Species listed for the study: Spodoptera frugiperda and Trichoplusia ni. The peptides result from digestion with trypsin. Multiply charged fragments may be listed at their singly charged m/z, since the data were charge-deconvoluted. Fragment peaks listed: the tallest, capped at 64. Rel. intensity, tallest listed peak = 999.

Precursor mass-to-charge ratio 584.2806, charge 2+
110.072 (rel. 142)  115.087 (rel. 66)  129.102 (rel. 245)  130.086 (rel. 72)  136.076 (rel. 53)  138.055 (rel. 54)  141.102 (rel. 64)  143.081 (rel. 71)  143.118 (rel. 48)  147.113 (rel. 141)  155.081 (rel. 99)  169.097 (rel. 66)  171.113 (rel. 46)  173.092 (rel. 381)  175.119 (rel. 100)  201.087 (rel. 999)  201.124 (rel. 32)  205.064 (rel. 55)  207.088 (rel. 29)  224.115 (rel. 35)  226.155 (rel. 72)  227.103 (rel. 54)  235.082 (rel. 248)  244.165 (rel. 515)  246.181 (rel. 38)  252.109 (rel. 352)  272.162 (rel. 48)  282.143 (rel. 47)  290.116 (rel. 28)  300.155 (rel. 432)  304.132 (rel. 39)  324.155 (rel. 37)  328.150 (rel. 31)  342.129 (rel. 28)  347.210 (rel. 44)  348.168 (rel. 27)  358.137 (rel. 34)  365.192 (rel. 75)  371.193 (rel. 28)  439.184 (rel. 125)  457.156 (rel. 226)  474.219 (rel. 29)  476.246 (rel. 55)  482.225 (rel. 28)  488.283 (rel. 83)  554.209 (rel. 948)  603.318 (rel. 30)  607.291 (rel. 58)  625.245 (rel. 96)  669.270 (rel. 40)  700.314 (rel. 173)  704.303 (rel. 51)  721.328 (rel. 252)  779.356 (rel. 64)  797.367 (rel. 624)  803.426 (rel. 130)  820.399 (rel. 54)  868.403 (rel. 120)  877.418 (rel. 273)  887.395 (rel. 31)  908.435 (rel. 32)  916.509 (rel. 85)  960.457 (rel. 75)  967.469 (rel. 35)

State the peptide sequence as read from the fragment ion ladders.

The precursor ion at m/z 584.2806 carries charge 2+, so its neutral mass is 1166.547 Da.

y ions read from the C-terminal end; the starting point is water plus a proton (19.018):
y1 147.113: +128.095 = K
y2 244.165: +97.052 = P
y4 474.219: +230.054 = possibly D + D
y6 700.314: +226.095 = possibly E + P
y7 797.367: +97.053 = P
y8 868.403: +71.036 = A
y9 967.469: +99.066 = V
From the final y ion to the full peptide (MH+): 200.08 = possibly A + E

b ladder, starting at 1.007 for a proton, read from the N-terminus:
b2 201.087: +200.080 = possibly A + E
b3 300.155: +99.068 = V
b4 371.193: +71.038 = A

That gives [gap 200.080]VAP[gap 226.095][gap 230.054]PK; these steps do not settle the rest.

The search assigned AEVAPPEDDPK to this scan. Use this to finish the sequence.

AE weighs 200.080, for the gap of 200.080.
PE weighs 226.095, for the gap of 226.095.
DD weighs 230.054, for the gap of 230.054.
Whole peptide: calculated 1166.546 Da, measured 1166.547.

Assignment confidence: firm, 99%
Interpreted peaks: 147.11 is y1, 244.17 is y2, 474.22 is y4, 700.31 is y6, 797.37 is y7, 868.40 is y8, 967.47 is y9, 201.09 is b2, 300.16 is b3, 371.19 is b4, 129.10 is y1-H2O, 130.09 is y1-NH3, 226.16 is y2-H2O, 779.36 is y7-H2O, 282.14 is b3-H2O, 173.09 is a2, 272.16 is a3, 141.10 is internal-AP-CO, 143.12 is internal-VA-CO, 169.10 is internal-AP, 171.11 is internal-VA, 227.10 is internal-PE, 324.16 is internal-PPE, 342.13 is internal-PED, 439.18 is internal-PPED, 457.16 is internal-PEDD, 554.21 is internal-PPEDD